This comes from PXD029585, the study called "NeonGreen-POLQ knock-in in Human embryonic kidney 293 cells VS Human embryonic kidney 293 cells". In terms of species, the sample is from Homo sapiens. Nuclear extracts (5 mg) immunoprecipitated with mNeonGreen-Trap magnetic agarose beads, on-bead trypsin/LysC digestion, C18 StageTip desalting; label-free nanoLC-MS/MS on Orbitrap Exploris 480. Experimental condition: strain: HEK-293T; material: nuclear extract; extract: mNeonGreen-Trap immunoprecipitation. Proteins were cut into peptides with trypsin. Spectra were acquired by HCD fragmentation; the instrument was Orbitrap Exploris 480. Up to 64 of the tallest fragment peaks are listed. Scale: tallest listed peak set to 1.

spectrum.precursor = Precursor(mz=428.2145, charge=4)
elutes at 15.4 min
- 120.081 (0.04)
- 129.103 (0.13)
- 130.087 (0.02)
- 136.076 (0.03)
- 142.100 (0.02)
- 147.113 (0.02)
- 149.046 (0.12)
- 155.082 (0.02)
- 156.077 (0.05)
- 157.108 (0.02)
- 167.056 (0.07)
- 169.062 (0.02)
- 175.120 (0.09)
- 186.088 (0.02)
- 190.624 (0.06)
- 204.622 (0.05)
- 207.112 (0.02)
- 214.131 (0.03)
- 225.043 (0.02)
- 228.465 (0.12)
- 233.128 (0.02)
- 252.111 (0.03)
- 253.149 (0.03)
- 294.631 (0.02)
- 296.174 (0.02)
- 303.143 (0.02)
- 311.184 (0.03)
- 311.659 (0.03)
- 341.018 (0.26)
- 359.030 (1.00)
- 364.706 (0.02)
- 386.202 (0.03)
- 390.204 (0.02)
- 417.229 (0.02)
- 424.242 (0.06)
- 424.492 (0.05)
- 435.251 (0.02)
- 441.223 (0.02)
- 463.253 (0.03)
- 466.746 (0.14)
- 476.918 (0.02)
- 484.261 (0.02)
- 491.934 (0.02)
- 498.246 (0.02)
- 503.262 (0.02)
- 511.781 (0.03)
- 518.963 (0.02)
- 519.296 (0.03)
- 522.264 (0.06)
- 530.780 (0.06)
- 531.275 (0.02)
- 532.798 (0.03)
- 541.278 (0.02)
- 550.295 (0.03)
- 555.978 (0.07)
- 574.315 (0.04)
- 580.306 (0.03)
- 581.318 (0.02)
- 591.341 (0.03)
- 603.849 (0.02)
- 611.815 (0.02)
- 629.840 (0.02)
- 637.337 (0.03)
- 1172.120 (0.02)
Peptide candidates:
* GQNHNVQGFHPYRR	99%
Calculated monoisotopic mass: 1708.8295 Da; Share of listed intensity explained: 19%; Backbone bonds with an ion: 8 of 13; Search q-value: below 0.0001; Organism: Homo sapiens; Observed mass: 1708.829 Da; Order not fixed by the main ion series: G1-Q2, N3-H4, G8-F9, P11-R13
Labelled peaks:
- 120.081: imm F
- 136.076: imm Y
- 157.108: y1-H2O
- 169.062: b2-NH3
- 175.120: y1
- 186.088: b2
- 296.174: y4++
- 364.706: y5++
- 466.746: y7++
- 522.264: y8-NH3++
- 530.780: y8++
- 574.315: y4-NH3
- 580.306: y9++
- 591.341: y4
- 637.337: y10++